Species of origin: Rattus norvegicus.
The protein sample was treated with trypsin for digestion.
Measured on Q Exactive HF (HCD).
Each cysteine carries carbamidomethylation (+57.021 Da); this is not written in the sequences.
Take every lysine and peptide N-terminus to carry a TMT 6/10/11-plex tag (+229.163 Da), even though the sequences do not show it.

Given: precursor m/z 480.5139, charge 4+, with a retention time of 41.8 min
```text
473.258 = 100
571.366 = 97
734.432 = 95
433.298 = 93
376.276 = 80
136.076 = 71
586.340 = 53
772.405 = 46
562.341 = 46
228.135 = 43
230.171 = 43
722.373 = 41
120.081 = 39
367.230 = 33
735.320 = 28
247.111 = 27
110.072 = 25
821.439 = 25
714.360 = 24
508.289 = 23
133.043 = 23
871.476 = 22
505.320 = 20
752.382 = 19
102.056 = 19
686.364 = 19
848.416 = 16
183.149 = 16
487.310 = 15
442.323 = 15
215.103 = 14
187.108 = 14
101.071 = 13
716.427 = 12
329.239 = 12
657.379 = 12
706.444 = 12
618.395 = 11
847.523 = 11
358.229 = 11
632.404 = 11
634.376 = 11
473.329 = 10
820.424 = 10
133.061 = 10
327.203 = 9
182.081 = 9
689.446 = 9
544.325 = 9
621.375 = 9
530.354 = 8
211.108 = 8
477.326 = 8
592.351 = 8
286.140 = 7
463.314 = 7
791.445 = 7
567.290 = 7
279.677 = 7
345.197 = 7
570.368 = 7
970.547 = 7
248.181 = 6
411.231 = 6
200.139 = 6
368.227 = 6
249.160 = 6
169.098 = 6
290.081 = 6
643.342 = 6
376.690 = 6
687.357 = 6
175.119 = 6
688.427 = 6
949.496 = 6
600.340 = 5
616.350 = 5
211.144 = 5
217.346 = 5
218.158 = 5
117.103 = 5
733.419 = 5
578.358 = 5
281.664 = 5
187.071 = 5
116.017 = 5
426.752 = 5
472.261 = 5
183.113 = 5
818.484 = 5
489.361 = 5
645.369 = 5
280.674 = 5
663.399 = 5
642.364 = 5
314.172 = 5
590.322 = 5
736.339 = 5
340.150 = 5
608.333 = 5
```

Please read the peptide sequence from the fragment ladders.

The 4+ precursor at m/z 480.5139 corresponds to a neutral mass of 1918.026 Da.

y ions read from the C-terminal end; the starting point is water plus a proton (19.018):
y1 376.276: +357.258 = K(+229.16)
y2 433.298: +57.022 = G
y3 562.341: +129.043 = E
y4 722.373: +160.032 = C(+57.02)
y5 821.439: +99.066 = V
y6 949.496: +128.057 = Q
Step from the final y ion to the whole peptide (MH+): 969.54 = a gap (residues unknown)

b series (read from the N-terminus; start 1.007, a proton):
b1 358.229: +357.222 = Q with the terminal +229.16
b2 473.258: +115.029 = D
b3 586.340: +113.082 = L/I
b4 657.379: +71.039 = A
b5 772.405: +115.026 = D
b6 871.476: +99.071 = V
b7 970.547: +99.071 = V

The peptide that matches is QDLADVVQVCEGK, with a calculated mass of 1918.024 Da. These steps cannot tell L from I.

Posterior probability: 0.99
Assignments:
ion	m/z
imm Q	101.071
imm E	102.056
imm C(cam)	133.043
whole tag	230.171
ADV internal	286.140
DVV internal	314.172
VVQ internal	327.203
b(1)	358.229
y(1)	376.276
y(2)	433.298
b(2)	473.258
y(3)-H2O	544.325
y(3)	562.341
b(3)	586.340
b(4)	657.379
y(4)	722.373
b(5)	772.405
y(5)	821.439
b(6)	871.476
y(6)	949.496
b(7)	970.547